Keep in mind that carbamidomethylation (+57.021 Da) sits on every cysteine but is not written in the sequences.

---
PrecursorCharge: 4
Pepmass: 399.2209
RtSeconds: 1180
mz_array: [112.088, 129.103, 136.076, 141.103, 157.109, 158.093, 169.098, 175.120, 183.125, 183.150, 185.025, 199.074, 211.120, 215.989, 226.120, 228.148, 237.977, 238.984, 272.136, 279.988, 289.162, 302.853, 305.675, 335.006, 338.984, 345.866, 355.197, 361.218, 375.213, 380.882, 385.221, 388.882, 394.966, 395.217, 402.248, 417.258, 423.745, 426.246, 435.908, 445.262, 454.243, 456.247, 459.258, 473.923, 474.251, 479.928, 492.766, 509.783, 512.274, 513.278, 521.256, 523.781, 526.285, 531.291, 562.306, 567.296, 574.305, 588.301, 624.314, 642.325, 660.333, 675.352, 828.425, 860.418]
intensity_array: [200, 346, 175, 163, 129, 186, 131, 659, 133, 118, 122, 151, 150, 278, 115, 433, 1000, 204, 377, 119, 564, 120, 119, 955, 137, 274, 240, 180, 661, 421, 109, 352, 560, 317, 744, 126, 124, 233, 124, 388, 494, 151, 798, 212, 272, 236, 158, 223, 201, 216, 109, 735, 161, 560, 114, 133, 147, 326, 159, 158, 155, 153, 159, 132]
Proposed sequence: RAPERRPAEELNR
Confidence: 99%
Mods: none | Molecular formula: C65H112N26O21 | Monoisotopic mass: 1592.8495 Da | Precursor mass error: +3.1 ppm | Share of listed intensity explained: 62% | Backbone bonds with an ion: 10 of 12 | Protein's organism: Homo sapiens | Stretches of unproven order: P3-E4, P7-A8
Peaks accounted for: {"R-NH3 immonium": 112.09, "int AP-CO": 141.10, "y(1)-H2O": 157.11, "y(1)-NH3": 158.09, "int AP": 169.10, "y(1)": 175.12, "b(2)-NH3": 211.12, "b(2)": 228.15, "y(2)-NH3": 272.14, "y(2)": 289.16, "b(5)^2": 305.68, "b(9)^3": 355.20, "b(6)-NH3^2": 375.21, "y(9)^3": 380.88, "y(3)-NH3": 385.22, "p-NH3^4": 394.97, "p-NH3^4 M+1": 395.22, "y(3)": 402.25, "b(7)-NH3^2": 423.75, "a(4)": 426.25, "b(11)^3": 435.91, "b(4)": 454.24, "y(11)^3": 456.25, "b(8)-NH3^2": 459.26, "b(12)^3": 473.92, "y(12)^3": 479.93, "y(8)^2": 492.77, "y(4)-H2O": 513.28, "b(9)-NH3^2": 523.78, "y(4)": 531.29, "y(9)-NH3^2": 562.31, "b(10)-NH3^2": 588.30, "y(5)-H2O": 642.33, "y(5)": 660.33, "y(11)-NH3^2": 675.35, "y(7)": 828.43}

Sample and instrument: In terms of species, the sample is from Homo sapiens. Fragmentation mode: HCD.